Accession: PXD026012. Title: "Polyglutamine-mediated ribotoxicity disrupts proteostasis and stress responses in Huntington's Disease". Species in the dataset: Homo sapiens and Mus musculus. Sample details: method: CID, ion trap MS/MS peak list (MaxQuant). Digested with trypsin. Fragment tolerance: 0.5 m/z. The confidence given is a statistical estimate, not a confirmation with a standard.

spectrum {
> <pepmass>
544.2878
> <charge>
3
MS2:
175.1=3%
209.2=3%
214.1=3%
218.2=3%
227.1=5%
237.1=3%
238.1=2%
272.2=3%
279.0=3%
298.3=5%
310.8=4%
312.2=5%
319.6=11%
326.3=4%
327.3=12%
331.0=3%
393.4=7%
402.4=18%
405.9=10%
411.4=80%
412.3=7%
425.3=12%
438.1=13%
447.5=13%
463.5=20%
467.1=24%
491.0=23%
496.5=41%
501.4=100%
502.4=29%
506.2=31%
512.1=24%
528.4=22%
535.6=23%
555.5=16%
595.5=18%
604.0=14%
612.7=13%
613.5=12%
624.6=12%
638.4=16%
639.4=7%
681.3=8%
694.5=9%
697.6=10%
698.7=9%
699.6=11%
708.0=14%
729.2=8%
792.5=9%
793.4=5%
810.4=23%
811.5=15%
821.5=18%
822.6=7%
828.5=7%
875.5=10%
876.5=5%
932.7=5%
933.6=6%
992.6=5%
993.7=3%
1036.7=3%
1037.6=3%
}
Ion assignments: y1 +R at 175.1 | y2 +H at 312.2 | y3 +I at 425.3 | y4 +A at 496.5 | y5 +V at 595.5 | y5²⁺ at 298.3 | y7 +PE at 821.5 | y7²⁺ at 411.4 | y13²⁺ at 708.0 | y14³⁺ +T at 506.2 | b8 at 810.4 | b8²⁺ at 405.9 | b10 +PE at 1036.7 | b12²⁺ +VA at 604.0 | b14²⁺ +IH at 729.2 | y8-H2O at 932.7 | y8-NH3 at 933.6 | b8-H2O at 792.5 | b4 or y7-H2O²⁺ at 402.4 | b8 M+1 at 811.5 | y7 M+1 at 822.6 | b10 M+1 at 1037.6
Best hit: DTGKT[-18.0106]PVEPEVAIHR (outside chance, 30%) or DTGKTPVE[-18.0106]PEVAIHR (outside chance, 20%) or DT[-18.0106]GKTPVEPEVAIHR (outside chance, 20%) or D[-18.0106]TGKTPVEPEVAIHR (outside chance, 15%)
Protein match: Small ribosomal subunit protein uS10 (RPS20, P60866)
Protein positions: 5-19
Organism: Homo sapiens
Neutral mass: 1629.842 Da